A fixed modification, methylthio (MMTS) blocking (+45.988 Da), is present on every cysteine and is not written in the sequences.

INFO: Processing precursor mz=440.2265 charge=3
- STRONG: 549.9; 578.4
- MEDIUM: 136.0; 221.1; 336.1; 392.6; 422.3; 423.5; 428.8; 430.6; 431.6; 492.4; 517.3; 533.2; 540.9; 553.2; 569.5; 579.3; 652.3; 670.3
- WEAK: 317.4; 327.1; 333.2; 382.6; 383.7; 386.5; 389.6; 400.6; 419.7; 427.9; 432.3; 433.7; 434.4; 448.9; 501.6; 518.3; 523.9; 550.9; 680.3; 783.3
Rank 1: YGDSLIHTDVAK
Reliability: high, 99%
Mods: none
Monoisotopic mass: 1317.6565 Da
Source protein: Midgut protein (A0A140X9L7)
Location: 64-75
Species: Bemisia tabaci
Neutral mass: 1317.658 Da
Assigned peaks:
y11(2+): 578.4
y10(2+): 549.9
y9(2+): 492.4
y11-18(2+): 569.5
y7(2+): 392.6
b3: 336.1
b2: 221.1
y6: 670.3
y5: 533.2
y4: 432.3
y7: 783.3
y8(2+): 448.9

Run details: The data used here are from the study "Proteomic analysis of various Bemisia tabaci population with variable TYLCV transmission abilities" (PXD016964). In terms of species, the sample is from Bemisia tabaci. Cleavage enzyme: trypsin. The data come from LTQ Orbitrap Velos. The fragment scans are low resolution (about ±0.5 m/z).